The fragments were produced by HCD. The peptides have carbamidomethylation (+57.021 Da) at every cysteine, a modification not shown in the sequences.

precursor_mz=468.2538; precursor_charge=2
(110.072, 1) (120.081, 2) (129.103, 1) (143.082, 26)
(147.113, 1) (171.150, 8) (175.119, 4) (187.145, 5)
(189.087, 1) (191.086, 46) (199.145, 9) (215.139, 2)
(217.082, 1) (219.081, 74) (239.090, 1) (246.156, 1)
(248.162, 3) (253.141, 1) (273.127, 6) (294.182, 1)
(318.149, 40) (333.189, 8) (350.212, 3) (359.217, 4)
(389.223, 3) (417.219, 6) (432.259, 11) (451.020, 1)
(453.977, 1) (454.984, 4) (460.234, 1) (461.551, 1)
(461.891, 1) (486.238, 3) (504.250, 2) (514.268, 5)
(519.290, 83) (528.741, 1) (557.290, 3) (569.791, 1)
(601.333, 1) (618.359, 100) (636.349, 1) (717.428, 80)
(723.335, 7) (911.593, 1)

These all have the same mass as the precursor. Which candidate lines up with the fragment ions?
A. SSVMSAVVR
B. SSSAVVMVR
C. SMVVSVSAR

(C)
Matches among the b and y ions: 1 for A, 1 for B and 12 for C.

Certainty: 0.99
Fragment assignments:
* 171.150 = VV-CO internal
* 175.119 = y1
* 191.086 = a2
* 199.145 = VV internal
* 219.081 = b2
* 246.156 = y2
* 318.149 = b3
* 333.189 = y3
* 350.212 = y7-H2O^2
* 359.217 = y7^2
* 389.223 = a4
* 417.219 = b4
* 432.259 = y4
* 486.238 = b5-H2O
* 504.250 = b5
* 519.290 = y5
* 601.333 = y6-NH3
* 618.359 = y6
* 717.428 = y7